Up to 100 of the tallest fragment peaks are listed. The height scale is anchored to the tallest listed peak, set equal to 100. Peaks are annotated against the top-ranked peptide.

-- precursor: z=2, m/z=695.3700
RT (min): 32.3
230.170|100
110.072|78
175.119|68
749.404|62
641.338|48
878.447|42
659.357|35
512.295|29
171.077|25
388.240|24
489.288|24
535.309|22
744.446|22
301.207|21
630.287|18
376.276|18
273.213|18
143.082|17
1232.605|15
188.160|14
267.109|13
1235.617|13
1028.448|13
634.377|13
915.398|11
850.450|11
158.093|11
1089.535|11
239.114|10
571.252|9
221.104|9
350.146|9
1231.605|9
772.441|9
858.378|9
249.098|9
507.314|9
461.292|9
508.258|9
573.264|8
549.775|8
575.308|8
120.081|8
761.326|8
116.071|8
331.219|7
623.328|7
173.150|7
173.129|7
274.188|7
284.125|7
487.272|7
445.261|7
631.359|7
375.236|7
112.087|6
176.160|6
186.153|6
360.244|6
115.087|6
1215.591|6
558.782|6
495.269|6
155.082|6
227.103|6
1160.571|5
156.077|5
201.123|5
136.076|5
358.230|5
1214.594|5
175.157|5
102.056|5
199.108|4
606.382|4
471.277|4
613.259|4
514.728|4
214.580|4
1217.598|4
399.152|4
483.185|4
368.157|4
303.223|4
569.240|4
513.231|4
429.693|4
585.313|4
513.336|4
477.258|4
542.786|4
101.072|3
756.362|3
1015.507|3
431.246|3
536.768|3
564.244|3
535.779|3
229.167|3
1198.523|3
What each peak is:
102.056,Imm-E
110.072,Imm-H
112.087,Imm-R-NH3
120.081,Imm-F
158.093,y1-NH3+
173.129,int. TV-CO
175.119,y1+
201.123,int. TV
221.104,int. HT-H2O
230.170,whole tag
239.114,int. HT
249.098,int. EH-H2O
267.109,int. EH
273.213,a1+
274.188,y2+
301.207,b1+
350.146,int. EHT-H2O
360.244,a2+
368.157,int. EHT
375.236,y3+
388.240,b2+
483.185,int. DEHT
495.269,y4-NH3+
507.314,a3+
508.258,b7++
512.295,y4+
535.309,b3+
549.775,b8-H2O++
558.782,b8++
606.382,a4+
623.328,y5-H2O+
634.377,b4+
641.338,y5+
749.404,b5+
756.362,y6+
850.450,a6+
878.447,b6+
1015.507,b7+
1089.535,y9+
Suggested sequence: [+229.1629]-ASFVDEHTVR (very strong, 99%)
Mods: a TMT 6/10/11-plex tag on the N-terminus | Molecular formula: C58[13C]4H97N16[15N]O19 | Calculated monoisotopic mass: 1388.7251 Da | Error: +0.2 ppm | Explained intensity: 60% | Protein match: Thioredoxin reductase 2, mitochondrial (Txnrd2, Q9JLT4) | Residues: 159-168 | Taxon: Mus musculus | Precursor neutral mass: 1388.725 Da

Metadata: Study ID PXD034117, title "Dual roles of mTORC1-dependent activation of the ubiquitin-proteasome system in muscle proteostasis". Sample from Mus musculus. Proteomics of mouse muscle with chronic mTORC1 stimulation through muscle-specific Tsc1 deletion, with or without PKB/Akt stimulation, compared with controls. The study tests how mTORC1 drives ubiquitin-proteasome system stimulation and muscle atrophy. Recorded for this sample: material: skeletal muscle. Protease for the digest: trypsin. The instrument in this experiment was Q Exactive HF.